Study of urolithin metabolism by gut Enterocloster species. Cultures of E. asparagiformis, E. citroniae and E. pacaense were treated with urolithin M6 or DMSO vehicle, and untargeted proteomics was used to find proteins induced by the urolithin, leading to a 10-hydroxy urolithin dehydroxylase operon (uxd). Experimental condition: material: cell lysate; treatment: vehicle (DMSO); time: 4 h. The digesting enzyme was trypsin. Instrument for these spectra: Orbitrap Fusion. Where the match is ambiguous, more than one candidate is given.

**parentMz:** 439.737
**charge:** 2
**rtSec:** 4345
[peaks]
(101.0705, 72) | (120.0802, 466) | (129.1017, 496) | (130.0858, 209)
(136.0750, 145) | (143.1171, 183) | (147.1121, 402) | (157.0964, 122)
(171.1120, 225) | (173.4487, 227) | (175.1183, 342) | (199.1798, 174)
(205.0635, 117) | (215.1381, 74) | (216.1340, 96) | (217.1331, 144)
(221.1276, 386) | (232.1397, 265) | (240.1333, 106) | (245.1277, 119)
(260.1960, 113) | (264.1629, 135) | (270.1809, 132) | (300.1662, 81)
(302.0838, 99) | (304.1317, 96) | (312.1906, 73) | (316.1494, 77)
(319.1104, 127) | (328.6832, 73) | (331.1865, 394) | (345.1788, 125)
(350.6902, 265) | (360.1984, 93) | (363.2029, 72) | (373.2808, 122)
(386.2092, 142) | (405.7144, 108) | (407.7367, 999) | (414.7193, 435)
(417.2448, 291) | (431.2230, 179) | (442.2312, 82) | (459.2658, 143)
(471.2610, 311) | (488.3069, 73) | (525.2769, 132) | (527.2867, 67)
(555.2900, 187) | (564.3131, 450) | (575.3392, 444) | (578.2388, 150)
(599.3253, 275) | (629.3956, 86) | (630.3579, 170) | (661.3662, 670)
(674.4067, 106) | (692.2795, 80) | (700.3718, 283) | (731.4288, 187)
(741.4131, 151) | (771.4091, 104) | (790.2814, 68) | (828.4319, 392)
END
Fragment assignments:
- 407.7367: precursor-CH4SO++
- 129.1017: y1-H2O+
- 575.3392: y5+
- 147.1121: y1+
- 130.0858: y1-NH3+
- 731.4288: y7+
- 431.2230: precursor-NH3++
- 373.2808: y3+
- 205.0635: b2+
- 260.1960: y2+
- 240.1333: b3-CH4SO+
- 674.4067: y6+
- 304.1317: b3+
- 488.3069: y4+
Best hit: M(ox)GVSDLIK (prob. 0.99)
Explained intensity: 28% | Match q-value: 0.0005 | Neutral mass: 877.459 Da